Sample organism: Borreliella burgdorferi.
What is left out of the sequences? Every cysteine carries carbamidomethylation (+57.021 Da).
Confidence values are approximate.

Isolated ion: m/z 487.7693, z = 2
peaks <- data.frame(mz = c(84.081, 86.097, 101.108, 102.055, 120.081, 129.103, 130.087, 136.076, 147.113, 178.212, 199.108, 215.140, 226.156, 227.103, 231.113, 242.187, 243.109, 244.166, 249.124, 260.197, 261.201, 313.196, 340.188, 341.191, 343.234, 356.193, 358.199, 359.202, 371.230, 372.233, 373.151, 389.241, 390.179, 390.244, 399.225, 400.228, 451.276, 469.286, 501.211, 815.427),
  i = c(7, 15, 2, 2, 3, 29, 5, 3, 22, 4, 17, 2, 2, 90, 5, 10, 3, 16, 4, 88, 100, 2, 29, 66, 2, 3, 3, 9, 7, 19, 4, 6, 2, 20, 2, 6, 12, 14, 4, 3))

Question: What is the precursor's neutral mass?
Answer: In daltons, 973.524, from (m/z − 1.00728) × 2.

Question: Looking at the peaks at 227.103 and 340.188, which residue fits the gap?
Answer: Between the peaks lies a gap of 113.085, matching leucine or isoleucine (L/I), for which the residue mass is 113.084.

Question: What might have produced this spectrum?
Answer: [Acetyl]-SPIM[Oxidation]LDIK
Conf.: high
Other contenders: -

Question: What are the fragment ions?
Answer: 84.081 imm(K-17) | 86.097 imm(L/I) | 101.108 imm(K) | 102.055 a1 | 129.103 y1-18 | 130.087 y1-17 | 147.113 y1 | 199.108 a2 | 227.103 b2 | 242.187 y2-18 | 260.197 y2 | 340.188 b3 | 358.199 y3-17

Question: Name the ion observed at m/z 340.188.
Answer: The peak at m/z 340.188 belongs to b3, i.e. the first 3 residues (SPI), charge 1+.